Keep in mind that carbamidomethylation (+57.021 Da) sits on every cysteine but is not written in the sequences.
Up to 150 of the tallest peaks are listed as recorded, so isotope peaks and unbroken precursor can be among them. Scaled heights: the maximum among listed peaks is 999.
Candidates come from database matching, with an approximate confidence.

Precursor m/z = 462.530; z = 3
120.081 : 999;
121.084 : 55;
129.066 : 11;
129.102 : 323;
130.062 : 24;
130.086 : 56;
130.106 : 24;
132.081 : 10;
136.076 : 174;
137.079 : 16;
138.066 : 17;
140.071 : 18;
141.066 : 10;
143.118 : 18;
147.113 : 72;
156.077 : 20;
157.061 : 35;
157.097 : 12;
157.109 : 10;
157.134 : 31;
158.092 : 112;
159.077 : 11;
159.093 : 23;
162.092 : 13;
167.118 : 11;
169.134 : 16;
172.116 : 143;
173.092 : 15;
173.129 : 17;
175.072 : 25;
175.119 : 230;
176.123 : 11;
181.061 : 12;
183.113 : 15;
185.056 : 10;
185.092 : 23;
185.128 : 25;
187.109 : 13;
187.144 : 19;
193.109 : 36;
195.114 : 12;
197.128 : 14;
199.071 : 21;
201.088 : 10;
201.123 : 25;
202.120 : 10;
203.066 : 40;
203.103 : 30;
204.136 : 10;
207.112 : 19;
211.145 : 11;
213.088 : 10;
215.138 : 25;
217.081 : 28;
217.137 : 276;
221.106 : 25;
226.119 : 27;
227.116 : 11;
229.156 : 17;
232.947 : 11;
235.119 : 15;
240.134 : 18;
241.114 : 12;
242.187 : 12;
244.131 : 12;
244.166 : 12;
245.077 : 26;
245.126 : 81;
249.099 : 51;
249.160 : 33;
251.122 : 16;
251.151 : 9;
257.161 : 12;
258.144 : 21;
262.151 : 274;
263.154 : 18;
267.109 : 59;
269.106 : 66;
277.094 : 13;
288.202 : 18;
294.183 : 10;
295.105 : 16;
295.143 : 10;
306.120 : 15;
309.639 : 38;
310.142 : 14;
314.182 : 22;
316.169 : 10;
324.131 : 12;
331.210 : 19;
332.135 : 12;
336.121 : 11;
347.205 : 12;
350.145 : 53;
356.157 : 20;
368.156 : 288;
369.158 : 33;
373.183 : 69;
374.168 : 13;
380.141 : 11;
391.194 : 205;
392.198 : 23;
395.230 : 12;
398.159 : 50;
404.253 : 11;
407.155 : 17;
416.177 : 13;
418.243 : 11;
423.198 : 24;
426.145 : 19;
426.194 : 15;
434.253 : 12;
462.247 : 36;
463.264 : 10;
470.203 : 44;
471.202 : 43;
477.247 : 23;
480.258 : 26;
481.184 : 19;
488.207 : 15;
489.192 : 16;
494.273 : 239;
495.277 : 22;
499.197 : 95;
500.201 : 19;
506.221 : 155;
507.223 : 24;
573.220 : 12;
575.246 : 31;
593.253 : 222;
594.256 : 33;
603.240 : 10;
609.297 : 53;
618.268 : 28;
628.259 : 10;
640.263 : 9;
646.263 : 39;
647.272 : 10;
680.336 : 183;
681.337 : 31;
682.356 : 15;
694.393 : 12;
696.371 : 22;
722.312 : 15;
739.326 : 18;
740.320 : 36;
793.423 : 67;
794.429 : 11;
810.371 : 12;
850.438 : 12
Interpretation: TEHMFFSDESR
Confidence: very strong, 99%
Alternatives: none found
PTMs: none; Chemical formula: C59H84N16O21S; Calculated mass: 1384.5718 Da; Explained intensity: 53%; Bond coverage: 8 of 10; Precursor neutral mass: 1384.568 Da; Order not shown by the fragments: T1-H3
Peak identities: immonium F (120.08) | immonium F isotope (121.08) | y1-H2O (157.11) | y1-NH3 (158.09) | internal SD-CO (175.07) | y1 (175.12) | y1 isotope (176.12) | internal SD-H2O (185.06) | internal ES-H2O (199.07) | internal SD (203.07) | a2 (203.10) | b2-H2O (213.09) | internal ES (217.08) | internal HM-CO (241.11) | internal DE (245.08) | y2-NH3 (245.13) | internal EH-H2O (249.10) | y2 (262.15) | y2 isotope (263.15) | internal EH (267.11) | internal HM (269.11) | internal FF (295.14) | b3-H2O (350.15) | b3 (368.16) | b3 isotope (369.16) | y3-H2O (373.18) | y3-NH3 (374.17) | y3 (391.19) | y3 isotope (392.20) | internal HMF (416.18) | a4 (471.20) | b4-H2O (481.18) | y4-H2O (488.21) | y4-NH3 (489.19) | b4 (499.20) | b4 isotope (500.20) | y4 (506.22) | y4 isotope (507.22) | y5-H2O (575.25) | y5 (593.25) | y5 isotope (594.26) | a5 (618.27) | b5-H2O (628.26) | b5 (646.26) | b5 isotope (647.27) | y6-H2O (722.31) | y6 (740.32)

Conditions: Taxon: Treponema denticola ATCC 35405. Conditions of this sample: strain: ATCC 35405. Cleaved with trypsin. The peptides were measured on Q Exactive.